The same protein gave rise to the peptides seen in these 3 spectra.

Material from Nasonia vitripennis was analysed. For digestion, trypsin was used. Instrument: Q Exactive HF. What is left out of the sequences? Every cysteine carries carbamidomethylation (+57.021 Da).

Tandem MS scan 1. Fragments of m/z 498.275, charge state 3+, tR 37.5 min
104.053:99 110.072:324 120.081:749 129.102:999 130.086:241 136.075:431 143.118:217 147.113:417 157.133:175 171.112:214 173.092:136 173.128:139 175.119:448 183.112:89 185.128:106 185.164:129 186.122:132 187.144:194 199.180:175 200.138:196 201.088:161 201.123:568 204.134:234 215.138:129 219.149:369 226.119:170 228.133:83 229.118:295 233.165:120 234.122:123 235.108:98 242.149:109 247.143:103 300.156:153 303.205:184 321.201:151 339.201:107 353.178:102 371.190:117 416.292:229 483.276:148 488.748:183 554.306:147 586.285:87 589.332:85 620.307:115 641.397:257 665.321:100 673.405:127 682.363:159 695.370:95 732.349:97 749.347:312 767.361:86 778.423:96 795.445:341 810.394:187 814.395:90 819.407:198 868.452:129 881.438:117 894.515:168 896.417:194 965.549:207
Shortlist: {"VEEAVAVLQAHQAK": "99%"}
Annotated peaks: 110.072 = H immonium | 129.102 = y1-H2O | 130.086 = y1-NH3 | 147.113 = y1 | 200.138 = y2-H2O | 201.123 = a2 | 229.118 = b2 | 242.149 = int. AVA | 300.156 = int. EAV | 371.190 = int. EAVA | 554.306 = y5 | 682.363 = y6 | 778.423 = y7-NH3 | 795.445 = y7 | 894.515 = y8 | 965.549 = y9

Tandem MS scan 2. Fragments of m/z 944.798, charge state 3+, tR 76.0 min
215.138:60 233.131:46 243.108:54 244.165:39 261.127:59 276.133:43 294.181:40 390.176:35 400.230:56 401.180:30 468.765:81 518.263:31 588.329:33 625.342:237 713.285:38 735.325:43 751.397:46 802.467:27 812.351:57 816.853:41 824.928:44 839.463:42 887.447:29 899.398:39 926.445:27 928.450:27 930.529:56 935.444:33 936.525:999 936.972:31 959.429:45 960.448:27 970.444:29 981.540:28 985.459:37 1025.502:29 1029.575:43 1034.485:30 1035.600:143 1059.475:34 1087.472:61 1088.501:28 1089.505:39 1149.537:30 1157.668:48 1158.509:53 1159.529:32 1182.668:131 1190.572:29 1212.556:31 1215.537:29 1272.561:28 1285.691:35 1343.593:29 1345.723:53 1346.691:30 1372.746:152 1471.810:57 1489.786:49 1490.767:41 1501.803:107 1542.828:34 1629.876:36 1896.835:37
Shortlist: {"MQHMGQVFQAGGAGSYFVPTLPQPQR": "99%"}
Annotated peaks: 215.138 = int. TL | 243.108 = int. GGAG | 276.133 = int. FQ | 400.230 = y3 | 468.765 = y8^2 | 625.342 = y5 | 713.285 = b6 | 735.325 = b15-H2O^2 | 812.351 = b7 | 816.853 = b16-H2O^2 | 839.463 = y7 | 899.398 = b17^2 | 936.525 = y8 | 959.429 = b8 | 1035.600 = y9 | 1087.472 = b9 | 1158.509 = b10 | 1182.668 = y10 | 1215.537 = b11 | 1272.561 = b12 | 1343.593 = b13 | 1345.723 = y11 | 1489.786 = y13 | 1542.828 = y14-H2O | 1896.835 = b18

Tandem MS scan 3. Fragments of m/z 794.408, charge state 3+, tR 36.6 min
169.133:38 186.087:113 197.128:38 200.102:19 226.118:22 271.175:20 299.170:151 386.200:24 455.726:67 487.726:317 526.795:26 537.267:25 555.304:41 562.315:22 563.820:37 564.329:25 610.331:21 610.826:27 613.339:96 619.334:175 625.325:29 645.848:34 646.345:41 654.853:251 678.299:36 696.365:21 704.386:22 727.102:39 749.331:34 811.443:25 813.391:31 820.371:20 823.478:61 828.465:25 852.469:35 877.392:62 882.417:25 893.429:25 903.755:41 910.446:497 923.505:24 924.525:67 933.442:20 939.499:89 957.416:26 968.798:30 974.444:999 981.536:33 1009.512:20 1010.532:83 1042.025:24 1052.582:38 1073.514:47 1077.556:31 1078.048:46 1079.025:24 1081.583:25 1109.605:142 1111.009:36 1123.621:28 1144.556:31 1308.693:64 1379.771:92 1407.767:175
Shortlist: {"NALSARPITGQQAVPGAANM[Oxidation]QNR": "99%"}
Annotated peaks: 169.133 = int. VP-CO | 186.087 = b2 | 197.128 = int. VP | 200.102 = int. QA | 226.118 = int. PGA | 271.175 = a3 | 299.170 = b3 | 386.200 = b4 | 455.726 = y9-CH4SO^2 | 487.726 = y9^2 | 555.304 = b11^2 | 610.331 = b12-H2O^2 | 610.826 = b12-NH3^2 | 613.339 = b6 | 619.334 = b12^2 | 625.325 = int. PITGQQ | 645.848 = b13-H2O^2 | 646.345 = b13-NH3^2 | 654.853 = b13^2 | 678.299 = y5 | 704.386 = b14^2 | 749.331 = y6 | 813.391 = y8-CH4SO | 820.371 = y7 | 823.478 = b8 | 852.469 = b18^2 | 877.392 = y8 | 910.446 = y9-CH4SO | 924.525 = b9 | 957.416 = y9-NH3 | 974.444 = y9 | 981.536 = b10 | 1009.512 = y10-CH4SO | 1042.025 = y20^2 | 1073.514 = y10 | 1109.605 = b11 | 1144.556 = y11 | 1308.693 = b13 | 1379.771 = a14 | 1407.767 = b14

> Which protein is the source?
Polyadenylate-binding protein (100113726, A0A7M7J6Q0).

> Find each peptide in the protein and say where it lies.
MQHMGQVFQAGGAGSYFVPTLPQPQR (393-418), NALSARPITGQQAVPGAANMQNR (473-495), VEEAVAVLQAHQAK (608-621).

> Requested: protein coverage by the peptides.
63/627 residues (10%).